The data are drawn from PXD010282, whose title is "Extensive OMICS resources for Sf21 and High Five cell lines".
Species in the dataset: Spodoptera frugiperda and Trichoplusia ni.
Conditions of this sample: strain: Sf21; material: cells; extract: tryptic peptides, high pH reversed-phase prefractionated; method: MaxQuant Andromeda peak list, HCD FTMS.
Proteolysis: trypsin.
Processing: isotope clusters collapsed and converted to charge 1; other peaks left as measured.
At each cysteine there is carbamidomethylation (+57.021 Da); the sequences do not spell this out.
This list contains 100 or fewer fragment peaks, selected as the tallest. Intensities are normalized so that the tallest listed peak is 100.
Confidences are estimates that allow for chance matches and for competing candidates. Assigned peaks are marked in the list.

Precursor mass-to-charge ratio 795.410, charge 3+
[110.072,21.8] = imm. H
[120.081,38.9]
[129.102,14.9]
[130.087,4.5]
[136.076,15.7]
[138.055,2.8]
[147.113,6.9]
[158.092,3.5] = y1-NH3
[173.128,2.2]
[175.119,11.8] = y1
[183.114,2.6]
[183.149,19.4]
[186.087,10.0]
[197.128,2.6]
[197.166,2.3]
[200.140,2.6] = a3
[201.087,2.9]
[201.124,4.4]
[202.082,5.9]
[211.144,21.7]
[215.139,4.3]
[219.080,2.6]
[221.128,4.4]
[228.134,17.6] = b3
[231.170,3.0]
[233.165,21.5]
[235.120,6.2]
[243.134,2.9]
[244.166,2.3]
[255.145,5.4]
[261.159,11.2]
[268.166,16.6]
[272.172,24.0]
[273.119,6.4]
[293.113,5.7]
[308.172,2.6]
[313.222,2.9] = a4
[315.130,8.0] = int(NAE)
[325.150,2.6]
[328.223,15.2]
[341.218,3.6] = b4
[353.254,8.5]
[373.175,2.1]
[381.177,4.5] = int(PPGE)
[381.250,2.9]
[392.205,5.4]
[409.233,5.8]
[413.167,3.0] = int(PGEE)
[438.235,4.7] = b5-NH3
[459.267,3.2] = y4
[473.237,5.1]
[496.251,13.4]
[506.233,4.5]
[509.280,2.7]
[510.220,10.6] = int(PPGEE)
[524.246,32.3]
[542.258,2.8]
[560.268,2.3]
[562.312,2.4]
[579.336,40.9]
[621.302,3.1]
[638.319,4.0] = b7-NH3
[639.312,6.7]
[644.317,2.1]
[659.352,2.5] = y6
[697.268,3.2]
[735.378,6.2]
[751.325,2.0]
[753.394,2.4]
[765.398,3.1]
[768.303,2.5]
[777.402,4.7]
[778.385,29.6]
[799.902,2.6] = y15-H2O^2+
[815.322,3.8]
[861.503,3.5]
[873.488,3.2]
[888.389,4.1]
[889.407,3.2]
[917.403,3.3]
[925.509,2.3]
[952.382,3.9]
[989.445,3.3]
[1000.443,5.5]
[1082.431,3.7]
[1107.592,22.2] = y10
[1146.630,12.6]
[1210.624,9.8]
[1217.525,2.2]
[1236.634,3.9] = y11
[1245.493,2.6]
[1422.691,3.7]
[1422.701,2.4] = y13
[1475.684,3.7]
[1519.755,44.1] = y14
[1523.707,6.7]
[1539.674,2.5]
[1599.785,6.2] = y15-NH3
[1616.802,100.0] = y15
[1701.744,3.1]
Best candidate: GGLINAELPPGEEPHITAEVANR (0.99)
Mods: none | Formula: C103H166N30O35 | Bonds covered: 10 of 22 | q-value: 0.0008